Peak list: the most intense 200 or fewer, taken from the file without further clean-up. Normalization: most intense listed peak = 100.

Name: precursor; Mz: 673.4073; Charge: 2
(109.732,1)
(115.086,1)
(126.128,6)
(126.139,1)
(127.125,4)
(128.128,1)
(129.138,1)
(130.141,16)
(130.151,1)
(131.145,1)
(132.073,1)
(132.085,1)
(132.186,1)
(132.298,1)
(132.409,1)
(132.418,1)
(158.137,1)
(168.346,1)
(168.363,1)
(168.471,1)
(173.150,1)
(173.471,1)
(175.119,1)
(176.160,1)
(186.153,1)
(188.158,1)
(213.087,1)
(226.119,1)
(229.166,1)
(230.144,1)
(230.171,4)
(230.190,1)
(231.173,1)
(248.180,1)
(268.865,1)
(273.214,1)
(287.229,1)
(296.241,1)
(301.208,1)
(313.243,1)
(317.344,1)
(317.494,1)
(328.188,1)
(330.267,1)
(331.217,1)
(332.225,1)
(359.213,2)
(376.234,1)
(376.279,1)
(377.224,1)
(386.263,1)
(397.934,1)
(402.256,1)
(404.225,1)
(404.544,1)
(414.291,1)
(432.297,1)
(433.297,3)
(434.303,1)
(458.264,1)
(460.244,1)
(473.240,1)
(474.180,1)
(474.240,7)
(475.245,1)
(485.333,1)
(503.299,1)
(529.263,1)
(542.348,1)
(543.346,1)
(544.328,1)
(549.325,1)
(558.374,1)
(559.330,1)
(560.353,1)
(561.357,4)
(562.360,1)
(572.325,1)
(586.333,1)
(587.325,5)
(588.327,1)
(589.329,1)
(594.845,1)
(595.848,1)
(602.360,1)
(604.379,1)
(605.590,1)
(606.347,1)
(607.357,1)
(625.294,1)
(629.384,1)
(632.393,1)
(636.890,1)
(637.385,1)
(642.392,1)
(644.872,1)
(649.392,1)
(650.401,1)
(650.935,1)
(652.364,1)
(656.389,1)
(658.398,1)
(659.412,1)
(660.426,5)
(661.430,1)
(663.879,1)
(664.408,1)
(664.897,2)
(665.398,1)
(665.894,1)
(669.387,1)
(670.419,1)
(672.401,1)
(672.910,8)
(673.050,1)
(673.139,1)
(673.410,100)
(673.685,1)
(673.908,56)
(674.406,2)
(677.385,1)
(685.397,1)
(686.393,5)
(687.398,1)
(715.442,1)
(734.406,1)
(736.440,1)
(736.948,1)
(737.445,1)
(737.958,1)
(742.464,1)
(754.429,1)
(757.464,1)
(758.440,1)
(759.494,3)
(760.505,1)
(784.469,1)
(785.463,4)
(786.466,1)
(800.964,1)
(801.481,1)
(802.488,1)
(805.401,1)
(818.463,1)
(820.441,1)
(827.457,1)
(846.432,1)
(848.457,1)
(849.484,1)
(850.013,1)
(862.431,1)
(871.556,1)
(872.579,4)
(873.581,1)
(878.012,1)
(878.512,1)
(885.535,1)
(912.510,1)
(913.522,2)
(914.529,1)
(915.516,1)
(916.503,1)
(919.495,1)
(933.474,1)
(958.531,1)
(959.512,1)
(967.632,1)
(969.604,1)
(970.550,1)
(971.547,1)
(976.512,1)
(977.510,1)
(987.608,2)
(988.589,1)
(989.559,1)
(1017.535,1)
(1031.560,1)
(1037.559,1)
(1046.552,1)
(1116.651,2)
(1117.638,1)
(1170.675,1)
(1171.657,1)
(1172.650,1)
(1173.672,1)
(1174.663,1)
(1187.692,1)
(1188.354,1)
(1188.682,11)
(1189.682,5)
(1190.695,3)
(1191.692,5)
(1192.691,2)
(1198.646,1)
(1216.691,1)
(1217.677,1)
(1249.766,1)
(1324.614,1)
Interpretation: (tmt)-EDIVVQGK(tmt) (99%)
Calculated mass: 1344.8019 Da; Error: -1.3 ppm; Intensity explained: 79%; Backbone bonds with an ion: 7 of 7; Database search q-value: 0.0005; Protein match: Uncharacterized protein (CHLRE_05g244950v5, A8I5F7); Observed mass: 1344.800 Da
Interpreted peaks: 376.279 -> y1; 433.297 -> y2; 561.357 -> y3; 660.426 -> y4; 759.494 -> y5; 872.579 -> y6; 987.608 -> y7; 359.213 -> b1; 474.240 -> b2; 587.325 -> b3; 686.393 -> b4; 785.463 -> b5; 913.522 -> b6; 970.550 -> b7; 543.346 -> y3-H2O; 544.328 -> y3-NH3; 742.464 -> y5-NH3; 331.217 -> a1; 559.330 -> a3; 658.398 -> a4; 757.464 -> a5; 664.408 -> precursor-H2O(2+); 664.897 -> precursor-NH3(2+); 673.410 -> precursor(2+); 328.188 -> internal-DIV; 230.171 -> whole tag; 126.128 -> reporter ion; 127.125 -> reporter ion; 128.128 -> reporter ion; 129.138 -> reporter ion; 130.141 -> reporter ion; 131.145 -> reporter ion; 231.173 -> whole tag+i; 434.303 -> y2+i; 475.245 -> b2+i; 562.360 -> y3+i; 588.327 -> b3+i; 589.329 -> b3+2i; 661.430 -> y4+i; 665.398 -> precursor-NH3(2+)+i; 665.894 -> precursor-NH3(2+)+2i; 673.908 -> precursor(2+)+i; 674.406 -> precursor(2+)+2i; 687.398 -> b4+i; 786.466 -> b5+i; 873.581 -> y6+i; 914.529 -> b6+i; 971.547 -> b7+i

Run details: The sample derives from Chlamydomonas reinhardtii. Sample details: material: extracellular vesicles from culture medium. Peptides were generated by digestion with trypsin. The peptide ions were fragmented by HCD; the mass spectrometer was Orbitrap Fusion.